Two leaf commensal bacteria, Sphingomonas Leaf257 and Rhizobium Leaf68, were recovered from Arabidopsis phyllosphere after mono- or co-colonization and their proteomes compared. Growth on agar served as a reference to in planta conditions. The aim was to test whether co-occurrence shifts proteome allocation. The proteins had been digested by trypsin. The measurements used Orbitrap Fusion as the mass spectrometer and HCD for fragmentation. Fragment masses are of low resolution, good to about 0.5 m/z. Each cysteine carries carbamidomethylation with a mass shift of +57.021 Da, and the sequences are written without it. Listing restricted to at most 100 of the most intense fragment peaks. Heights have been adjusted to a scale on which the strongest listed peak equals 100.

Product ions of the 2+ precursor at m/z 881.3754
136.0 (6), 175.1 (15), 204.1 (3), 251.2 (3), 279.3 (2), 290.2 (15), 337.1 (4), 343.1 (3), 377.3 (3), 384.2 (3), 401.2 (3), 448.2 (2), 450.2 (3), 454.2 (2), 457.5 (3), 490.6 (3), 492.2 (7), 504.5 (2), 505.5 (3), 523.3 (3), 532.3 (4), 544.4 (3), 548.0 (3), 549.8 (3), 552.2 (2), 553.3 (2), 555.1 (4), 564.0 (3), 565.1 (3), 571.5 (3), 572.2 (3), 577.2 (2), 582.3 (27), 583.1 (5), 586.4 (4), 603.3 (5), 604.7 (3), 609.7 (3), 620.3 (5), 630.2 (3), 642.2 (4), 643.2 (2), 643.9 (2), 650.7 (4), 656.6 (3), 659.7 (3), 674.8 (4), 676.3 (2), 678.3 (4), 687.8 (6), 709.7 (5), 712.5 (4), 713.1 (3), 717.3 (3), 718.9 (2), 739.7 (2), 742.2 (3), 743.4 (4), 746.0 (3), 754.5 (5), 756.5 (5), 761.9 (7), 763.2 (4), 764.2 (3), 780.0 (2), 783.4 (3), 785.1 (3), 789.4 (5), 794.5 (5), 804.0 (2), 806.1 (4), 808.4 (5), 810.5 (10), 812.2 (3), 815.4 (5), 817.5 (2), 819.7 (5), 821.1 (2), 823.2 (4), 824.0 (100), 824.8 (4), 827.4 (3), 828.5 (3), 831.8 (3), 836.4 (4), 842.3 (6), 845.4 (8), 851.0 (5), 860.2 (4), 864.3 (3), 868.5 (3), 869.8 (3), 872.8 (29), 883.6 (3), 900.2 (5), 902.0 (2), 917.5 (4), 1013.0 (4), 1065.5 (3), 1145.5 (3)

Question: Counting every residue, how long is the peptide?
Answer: The peptide has 14 residues.

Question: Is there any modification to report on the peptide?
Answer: None.

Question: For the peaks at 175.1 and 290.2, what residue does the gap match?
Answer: The distance between the peaks is 115.1, which fits the residue mass of aspartate (D), 115.0.

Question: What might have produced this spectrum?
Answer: DYGRQPQGYDYEDR
Posterior probability: 99%

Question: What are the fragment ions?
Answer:
136.0,Y immonium
175.1,y1
290.2,y2
492.2,b4
582.3,y4
583.1,y4 iso1
603.3,b5-NH3
620.3,b5
717.3,b6
824.0,y13++
827.4,b7-H2O
842.3,y6-H2O
845.4,b7
1065.5,b9

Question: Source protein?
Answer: DUF2171 domain-containing protein (N4G62_07690, A0ABU5LPN5, Sphingomonas sanguinis), residues 180 to 193 (shared; other genes: 4).

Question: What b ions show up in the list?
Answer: b4, b5, b6, b7 and b9.

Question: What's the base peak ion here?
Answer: It is y13++ at m/z 824.0: the last 13 residues (YGRQPQGYDYEDR), charge 2+.